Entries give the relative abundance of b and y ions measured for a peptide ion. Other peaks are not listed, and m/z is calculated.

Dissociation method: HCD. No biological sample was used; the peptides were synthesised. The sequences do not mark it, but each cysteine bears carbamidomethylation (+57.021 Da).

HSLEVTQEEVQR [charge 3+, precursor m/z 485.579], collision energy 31
175.119 29 y1
225.098 27 b2
303.178 27 y2
334.174 9 b6^2
338.182 12 b3
402.246 45 y3
462.725 2 b8^2
467.225 99 b4
531.289 68 y4
566.293 75 b5
660.331 100 y5
667.341 12 b6
788.390 37 y6
795.400 8 b7
889.437 8 y7
924.442 4 b8

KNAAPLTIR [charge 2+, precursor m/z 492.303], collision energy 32
175.119 28 y1
243.145 8 b2
288.203 2 y2
300.197 3 y5^2
314.182 8 b3
335.716 2 y6^2
385.219 8 b4
389.251 2 y3
502.335 2 y4
599.388 84 y5
670.425 32 y6
741.462 63 y7
855.505 100 y8

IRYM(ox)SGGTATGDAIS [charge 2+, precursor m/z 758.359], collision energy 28
219.134 25 y2
270.192 8 b2
290.171 2 y3
441.711 4 b8^2
462.219 2 y5
477.229 10 b9^2
527.753 25 b10^2
556.264 6 b11^2
563.267 6 y6
580.291 11 b4
613.777 100 b12^2
634.304 1 y7
649.296 79 b13^2
667.323 6 b5
705.838 8 b14^2
724.345 4 b6
781.366 7 b7
882.414 17 b8
936.427 3 y11
953.451 47 b9
1054.499 18 b10
1111.520 6 b11
1226.547 29 b12
1297.584 88 b13

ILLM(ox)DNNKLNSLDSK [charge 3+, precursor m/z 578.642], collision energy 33
147.113 16 y1
227.175 71 b2
234.145 97 y2
340.259 5 b3
349.172 25 y3
452.759 2 y8^2
462.256 8 y4
479.755 1 b8^2
487.295 2 b4
509.780 2 y9^2
549.288 18 y5
566.801 10 y10^2
602.322 1 b5
624.315 23 y11^2
663.331 30 y6
697.833 56 y12^2
716.365 1 b6
750.890 1 b13^2
754.375 100 y13^2
776.415 24 y7
794.406 1 b14^2
810.917 36 y14^2
830.408 1 b7
904.510 7 y8
958.503 2 b8
1018.553 5 y9
1071.587 1 b9
1132.596 4 y10
1247.623 10 y11
1272.662 1 b11
1394.658 1 y12

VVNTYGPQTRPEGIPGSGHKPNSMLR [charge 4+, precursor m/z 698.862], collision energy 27
175.119 2 y1
199.144 29 b2
313.187 8 b3
414.235 8 b4
423.237 2 y7^2
427.556 2 y12^3
491.766 1 y8^2
520.277 1 y9^2
563.793 1 y10^2
577.298 2 b5
592.304 1 y11^2
611.656 1 y17^3
634.320 1 b6
640.830 17 y12^2
688.025 1 y19^3
717.371 17 y6
720.376 23 y20^3
725.883 1 y14^2
739.383 77 y21^3
793.738 54 y22^3
827.420 32 y23^3
838.930 3 y16^2
845.466 3 y7
859.431 16 b8
865.435 100 y24^3
873.443 1 b25^3
898.457 6 y25^3
916.981 1 y17^2
960.479 1 b9
1080.061 1 y20^2
1108.571 3 y21^2
1126.579 1 y10
1190.103 1 y22^2
1280.653 2 y12

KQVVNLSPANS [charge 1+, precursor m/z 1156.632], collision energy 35
220.093 16 y2
257.161 17 b2
291.130 4 y3
356.229 44 b3
388.183 100 y4
455.298 52 b4
475.215 24 y5
569.341 25 b5
682.425 56 b6
702.342 3 y7
769.457 87 b7
801.410 3 y8
866.509 3 b8
937.547 7 b9
1051.589 9 b10

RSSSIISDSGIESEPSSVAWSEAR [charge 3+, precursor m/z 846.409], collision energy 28
175.119 2 y1
246.156 6 y2
322.690 1 b6^2
375.199 3 y3
418.204 1 b4
462.231 15 y4
467.235 2 b9^2
495.746 4 b10^2
531.289 10 b5
545.270 38 y10^2
552.288 9 b11^2
609.791 1 y11^2
616.810 6 b12^2
644.373 27 b6
648.310 16 y5
660.326 4 b13^2
717.828 1 y13^2
719.347 28 y6
724.847 2 b14^2
731.405 6 b7
802.881 1 y15^2
818.416 8 y7
846.432 45 b8
860.405 1 b17^2
905.448 9 y8
933.464 7 b9
990.485 39 b10
992.480 11 y9
1038.498 1 b20^2
1089.532 100 y10
1103.569 18 b11
1218.575 6 y11
1232.612 11 b12
1305.607 11 y12
1319.644 3 b13
1434.650 7 y13
1448.686 24 b14

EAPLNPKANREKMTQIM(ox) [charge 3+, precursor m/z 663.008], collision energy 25
166.053 100 y1
201.087 23 b2
279.137 25 y2
619.305 12 y10^2
731.879 48 y12^2
788.900 30 y13^2
845.442 21 y14^2
854.944 24 b15^2
893.969 85 y15^2
911.486 45 b16^2

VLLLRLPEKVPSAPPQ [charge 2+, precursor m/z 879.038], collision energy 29
147.076 2 y1
213.160 2 b2
244.129 14 y2
326.244 2 b3
341.182 100 y3
412.219 5 y4
439.328 1 b4
581.390 1 b10^2
595.429 4 b5
596.304 21 y6
629.916 4 b11^2
708.513 4 b6
708.951 3 b13^2
757.477 6 b14^2
772.962 1 y14^2
805.566 1 b7
806.003 2 b15^2
823.467 1 y8
829.504 1 y15^2
934.608 3 b8
1049.563 2 y10
1062.703 4 b9
1161.772 21 b10
1258.825 1 b11
1345.857 2 b12
1416.894 44 b13
1431.832 1 y13